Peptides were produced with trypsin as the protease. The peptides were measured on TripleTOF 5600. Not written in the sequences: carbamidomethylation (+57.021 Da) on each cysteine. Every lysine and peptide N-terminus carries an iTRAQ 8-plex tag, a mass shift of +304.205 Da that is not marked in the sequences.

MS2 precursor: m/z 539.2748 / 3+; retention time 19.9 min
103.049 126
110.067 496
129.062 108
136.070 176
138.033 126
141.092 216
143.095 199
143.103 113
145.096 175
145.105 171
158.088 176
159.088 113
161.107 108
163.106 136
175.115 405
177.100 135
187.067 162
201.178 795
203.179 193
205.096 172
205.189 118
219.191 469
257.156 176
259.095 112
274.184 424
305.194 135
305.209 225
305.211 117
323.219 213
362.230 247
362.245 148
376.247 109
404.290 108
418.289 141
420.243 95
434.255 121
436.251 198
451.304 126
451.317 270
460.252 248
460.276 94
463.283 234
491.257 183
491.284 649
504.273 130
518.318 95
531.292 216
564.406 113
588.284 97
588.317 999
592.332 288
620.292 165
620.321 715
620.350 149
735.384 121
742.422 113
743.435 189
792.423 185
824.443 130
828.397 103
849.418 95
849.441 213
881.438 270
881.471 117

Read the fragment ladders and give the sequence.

The neutral mass calculated from the precursor m/z 539.2748 and charge 3+ is 1614.803 Da.

The y ions, taken from the C-terminus, build up from water plus a proton (19.018):
y2 274.184: +255.166 = possibly R + V
y(n) 460.252: +186.068 = possibly W, or A + D, or E + G
y(n) 531.292: +71.040 = A
y(n) 588.317: +57.025 = G
y(n) 735.384: +147.067 = F
y(n) 849.418: +114.034 = a mass that would fit N, or G + G
Delta (MH+ - last y): 766.39 = residues not identified by this step

We read the b series from the N-terminus, starting from a proton (1.007):
b1 362.230: +361.223 = G with the terminal +304.21
b2 491.284: +129.054 = E
b3 620.321: +129.037 = E
b(n) 881.438: +261.117 = possibly F + N

Between the cleavages of b 620.321 and y 849.418, by the precursor mass: 147.08 = F

What the steps support is GEEF{114.034}FGA{186.068}{255.166}; they leave the rest open.

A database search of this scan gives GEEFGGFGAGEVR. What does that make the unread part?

114.034: GG, 114.043 by calculation
186.068: GE, 186.064 by calculation
255.166: VR, 255.170 by calculation
Whole peptide: calculated 1614.794 Da, measured 1614.803.

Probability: 99%
Peak assignments: 274.18 (y2 +VR); 460.25 (y4 +GE); 531.29 (y5 +A); 588.32 (y6 +G); 735.38 (y7 +F); 849.42 (y9 +GG); 362.23 (b1 +G); 491.28 (b2 +E); 620.32 (b3 +E); 881.44 (b6 +FGG); 463.28 (a2); 592.33 (a3)